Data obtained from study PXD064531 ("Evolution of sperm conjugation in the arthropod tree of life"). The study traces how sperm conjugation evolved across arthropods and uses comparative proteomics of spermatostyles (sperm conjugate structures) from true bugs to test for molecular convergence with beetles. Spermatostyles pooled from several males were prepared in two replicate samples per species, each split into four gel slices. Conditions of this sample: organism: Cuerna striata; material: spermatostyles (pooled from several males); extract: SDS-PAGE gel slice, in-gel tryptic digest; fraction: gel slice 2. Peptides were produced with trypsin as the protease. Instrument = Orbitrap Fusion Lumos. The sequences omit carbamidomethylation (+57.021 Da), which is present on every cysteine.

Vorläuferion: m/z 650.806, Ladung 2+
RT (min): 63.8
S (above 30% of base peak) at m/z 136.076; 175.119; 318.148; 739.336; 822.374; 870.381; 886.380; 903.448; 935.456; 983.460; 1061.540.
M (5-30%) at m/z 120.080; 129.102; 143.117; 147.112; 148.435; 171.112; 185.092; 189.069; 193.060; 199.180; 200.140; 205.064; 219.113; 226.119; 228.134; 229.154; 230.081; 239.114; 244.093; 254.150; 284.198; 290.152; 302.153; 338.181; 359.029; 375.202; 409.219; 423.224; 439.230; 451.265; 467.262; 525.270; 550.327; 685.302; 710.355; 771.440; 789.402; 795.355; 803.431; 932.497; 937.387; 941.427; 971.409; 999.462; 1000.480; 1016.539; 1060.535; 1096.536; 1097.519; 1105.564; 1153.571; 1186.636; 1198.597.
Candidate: M[Oxidation]GLLMSNEYAR [firm]
Share of listed intensity explained: 40%
Bonds covered: 7 of 10
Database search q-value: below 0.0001
Interpreted peaks:
175.119	y1
409.219	y3
739.336	y6
870.381	y7
983.460	y8
1096.536	y9
1153.571	y10
205.064	b2
318.148	b3
254.150	b3-CH4SO
290.152	a3
284.198	int(GLL)
136.076	immonium Y